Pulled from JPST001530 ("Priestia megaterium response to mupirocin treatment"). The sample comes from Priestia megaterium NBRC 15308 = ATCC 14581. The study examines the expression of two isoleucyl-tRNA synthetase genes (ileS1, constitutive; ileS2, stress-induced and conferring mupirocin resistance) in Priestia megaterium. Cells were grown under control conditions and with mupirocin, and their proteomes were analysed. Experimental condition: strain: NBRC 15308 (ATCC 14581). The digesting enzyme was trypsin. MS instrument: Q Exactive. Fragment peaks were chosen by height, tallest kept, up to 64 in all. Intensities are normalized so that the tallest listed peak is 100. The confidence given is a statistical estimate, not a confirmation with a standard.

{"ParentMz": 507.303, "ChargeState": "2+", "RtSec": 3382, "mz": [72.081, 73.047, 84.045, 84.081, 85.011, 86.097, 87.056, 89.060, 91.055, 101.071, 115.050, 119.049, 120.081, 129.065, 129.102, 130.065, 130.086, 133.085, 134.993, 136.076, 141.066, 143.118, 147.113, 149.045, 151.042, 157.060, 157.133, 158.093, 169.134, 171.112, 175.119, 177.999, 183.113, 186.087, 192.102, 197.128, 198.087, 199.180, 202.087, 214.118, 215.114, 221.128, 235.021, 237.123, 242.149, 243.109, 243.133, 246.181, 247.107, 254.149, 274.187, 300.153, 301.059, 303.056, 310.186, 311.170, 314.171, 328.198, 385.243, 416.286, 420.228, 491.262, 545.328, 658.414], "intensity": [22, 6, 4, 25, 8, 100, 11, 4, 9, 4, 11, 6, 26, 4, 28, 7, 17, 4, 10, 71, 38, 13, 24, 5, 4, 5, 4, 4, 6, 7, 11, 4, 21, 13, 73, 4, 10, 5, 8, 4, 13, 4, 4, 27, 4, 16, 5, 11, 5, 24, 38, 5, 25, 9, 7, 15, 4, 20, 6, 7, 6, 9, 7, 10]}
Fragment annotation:
* 72.081 = Imm-V
* 84.045 = Imm-E-H2O
* 84.081 = Imm-K-NH3
* 86.097 = Imm-L/I
* 87.056 = a2+
* 115.050 = b2+
* 129.102 = y1-H2O+
* 130.086 = y1-NH3+
* 147.113 = y1+
* 158.093 = a3+
* 186.087 = b3+
* 215.114 = a4+
* 242.149 = internal AGL
* 243.109 = b4+
* 246.181 = y2+
* 300.153 = internal EAV
* 314.171 = internal IEA
* 416.286 = y4+
* 545.328 = y5+
* 658.414 = y6+
Peptide call: GGAGLIEAVVK, 99%
PTMs: none
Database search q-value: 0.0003
Species: Priestia megaterium
Stretches of unproven order: A8-V9